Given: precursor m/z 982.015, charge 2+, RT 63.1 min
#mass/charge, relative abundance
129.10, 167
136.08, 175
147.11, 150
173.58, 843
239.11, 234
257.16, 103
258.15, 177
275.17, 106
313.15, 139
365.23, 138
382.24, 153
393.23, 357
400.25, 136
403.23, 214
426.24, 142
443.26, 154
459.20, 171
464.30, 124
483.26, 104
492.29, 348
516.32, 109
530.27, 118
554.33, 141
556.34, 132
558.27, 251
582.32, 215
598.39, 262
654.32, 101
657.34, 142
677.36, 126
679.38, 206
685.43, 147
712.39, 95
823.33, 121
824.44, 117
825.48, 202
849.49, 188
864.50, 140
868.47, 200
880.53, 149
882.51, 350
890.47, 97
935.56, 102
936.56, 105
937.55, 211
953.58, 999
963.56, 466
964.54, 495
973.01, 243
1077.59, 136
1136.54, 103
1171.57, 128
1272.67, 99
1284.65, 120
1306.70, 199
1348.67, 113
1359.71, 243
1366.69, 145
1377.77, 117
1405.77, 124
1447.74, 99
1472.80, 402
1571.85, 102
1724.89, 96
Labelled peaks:
147.11,y1+ +K
275.17,y2+ +Q
403.23,y4+ +GA
516.32,y5+ +L
679.38,y6+ +Y
849.49,y8+ +GL
1077.59,y10+ +LD
1306.70,y12+ +TQ
1405.77,y13+ +V
1724.89,y16+ +GYV
239.11,b2+ +HT
459.20,b4+ +GY
558.27,b5+ +V
657.34,b6+ +V
1171.57,b11+
1284.65,b12+ +L
1447.74,b13+ +Y
129.10,y1-H2O+
257.16,y2-H2O+
258.15,y2-NH3+
530.27,a5+
973.01,precursor-H2O++
136.08,immonium Y
Plausible peptides:
* HTGYVVTQLDGLYLGAQK 0.99
PTMs: none | Elemental formula: C89H139N23O27 | Calculated mass: 1962.0211 Da | Share of listed intensity explained: 29% | Backbone bonds with an ion: 12 of 17 | From protein: Phospholipase B-like 1 (Plbd1, Q8VCI0) | Position in protein: 162-179 | Observed mass: 1962.015 Da | Order taken from the database: H1-T2, G3-Y4, T7-Q8, L9-D10, G15-A16
Probably mixed in: ALAHVLSEESELSPLLQK, charge 2, m/z 982.54; its peaks: b4+ 393.23, b5+ 492.29, y5+ 598.39, y6+ 685.43, y11+ 1272.67, y12+ 1359.71, b13+ 1366.69, y14+ 1571.85

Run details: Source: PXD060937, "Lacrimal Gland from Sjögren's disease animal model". The sample comes from Mus musculus. The sample: material: lacrimal gland; strain: NOR/LtJ (NOD-derived); health: Sjögren's disease model (dry eye); time: 38 weeks of age; extract: urea lysate, S-Trap tryptic digest. Proteolytic enzyme: trypsin. The spectra come from Orbitrap Fusion ETD, and fragmentation was by HCD.